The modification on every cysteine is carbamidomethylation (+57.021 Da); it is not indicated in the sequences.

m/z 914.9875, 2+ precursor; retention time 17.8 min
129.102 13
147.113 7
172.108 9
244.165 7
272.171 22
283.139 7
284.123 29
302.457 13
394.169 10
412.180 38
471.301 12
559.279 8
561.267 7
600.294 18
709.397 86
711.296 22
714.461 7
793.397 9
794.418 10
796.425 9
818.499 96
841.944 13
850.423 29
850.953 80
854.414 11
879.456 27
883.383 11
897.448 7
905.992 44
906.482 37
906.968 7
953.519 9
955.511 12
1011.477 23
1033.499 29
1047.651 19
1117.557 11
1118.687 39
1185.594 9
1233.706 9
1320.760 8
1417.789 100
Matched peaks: 147.113 is y1, 244.165 is y2, 471.301 is y4, 818.499 is y7, 1047.651 is y9, 1118.687 is y10, 1233.706 is y11, 1320.760 is y12, 1417.789 is y13, 709.397 is y13++, 850.953 is y16++, 879.456 is y17++, 283.139 is b4, 412.180 is b5, 711.296 is b8, 883.383 is b10, 1011.477 is b11, 793.397 is b16++, 841.944 is b17++, 129.102 is y1-H2O, 394.169 is b5-H2O, 905.992 is p-H2O++, 906.482 is p-NH3++, 284.123 is int PGE, 600.294 is int PSDATK
Rank 1: AGPGEPSDATKPHIARPK [99%]
Modifications: none
Calculated monoisotopic mass: 1827.9591 Da
Neutral mass: 1827.960 Da
Order taken from the database: P3-G4, P12-I14, A15-R16

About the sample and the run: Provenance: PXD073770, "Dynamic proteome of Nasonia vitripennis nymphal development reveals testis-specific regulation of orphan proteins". The biological material was derived from Nasonia vitripennis. The enzyme used for digestion was trypsin. Measured on Q Exactive HF.